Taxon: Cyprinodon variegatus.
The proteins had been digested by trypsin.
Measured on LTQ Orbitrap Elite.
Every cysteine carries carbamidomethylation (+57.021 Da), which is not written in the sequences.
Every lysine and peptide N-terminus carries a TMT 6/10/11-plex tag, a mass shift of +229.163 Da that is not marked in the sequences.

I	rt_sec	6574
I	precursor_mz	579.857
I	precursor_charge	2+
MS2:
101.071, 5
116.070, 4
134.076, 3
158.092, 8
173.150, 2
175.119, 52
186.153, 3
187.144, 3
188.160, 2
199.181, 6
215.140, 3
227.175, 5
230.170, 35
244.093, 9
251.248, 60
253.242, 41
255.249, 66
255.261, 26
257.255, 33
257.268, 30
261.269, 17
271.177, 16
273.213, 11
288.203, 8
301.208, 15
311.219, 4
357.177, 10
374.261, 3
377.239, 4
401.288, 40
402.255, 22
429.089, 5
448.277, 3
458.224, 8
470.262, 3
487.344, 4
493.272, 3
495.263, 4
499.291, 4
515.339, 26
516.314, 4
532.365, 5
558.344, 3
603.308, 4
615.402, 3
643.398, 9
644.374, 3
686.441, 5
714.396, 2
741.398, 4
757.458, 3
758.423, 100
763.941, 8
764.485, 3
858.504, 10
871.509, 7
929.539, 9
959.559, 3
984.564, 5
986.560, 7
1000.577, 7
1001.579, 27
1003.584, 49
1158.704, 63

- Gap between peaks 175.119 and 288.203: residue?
  Peak-to-peak difference 113.084; matches leucine or isoleucine (L/I), residue mass 113.084.

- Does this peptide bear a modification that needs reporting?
  No, nothing to report.

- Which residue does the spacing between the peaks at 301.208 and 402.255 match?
  Delta = 101.047; match: threonine (T) (residue mass 101.048).

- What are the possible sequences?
  ATIQEVLR 0.99

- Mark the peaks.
  p: 1158.704
y1: 175.119
cleaved tag: 230.170
b3: 515.339
b2: 402.255
y2-NH3: 271.177
b1: 301.208
a1: 273.213
int. QEV: 357.177
y7: 858.504
b4: 643.398
y2: 288.203
y1-NH3: 158.092
b6: 871.509
immonium Q: 101.071
y4: 516.314
a3: 487.344
y4-NH3: 499.291
int. IQEV: 470.262
y5: 644.374
y6: 757.458
a2: 374.261
a4: 615.402

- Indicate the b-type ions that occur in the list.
  b1, b2, b3, b4 and b6.

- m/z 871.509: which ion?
  The peak at m/z 871.509 belongs to b6, i.e. the first 6 residues (ATIQEV), charge 1+.

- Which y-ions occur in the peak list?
  y1, y2, y4, y5, y6 and y7.